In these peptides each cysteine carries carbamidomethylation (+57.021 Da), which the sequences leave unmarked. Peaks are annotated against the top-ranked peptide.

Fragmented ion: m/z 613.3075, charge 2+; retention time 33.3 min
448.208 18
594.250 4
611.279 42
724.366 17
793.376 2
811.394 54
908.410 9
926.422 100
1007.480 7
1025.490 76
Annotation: y5 at 611.279, y6 at 724.366, y7 at 811.394, y8 at 926.422, y9 at 1025.490, y5-NH3 at 594.250, y8-H2O at 908.410, y9-H2O at 1007.480
Interpretation: SLVDSLYGTDR, 99%
Chemical formula: C52H84N14O20
Precursor error: +1.5 ppm
Matched intensity: 94%
Precursor neutral mass: 1224.600 Da

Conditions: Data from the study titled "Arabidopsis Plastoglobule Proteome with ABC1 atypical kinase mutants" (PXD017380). This one is from Arabidopsis thaliana. Recorded for this sample: strain: Col-0; time: 2.5 weeks growth; medium: soil, 16 hour photoperiod. Proteins were proteolysed with trypsin. Note that the instrument was Q Exactive.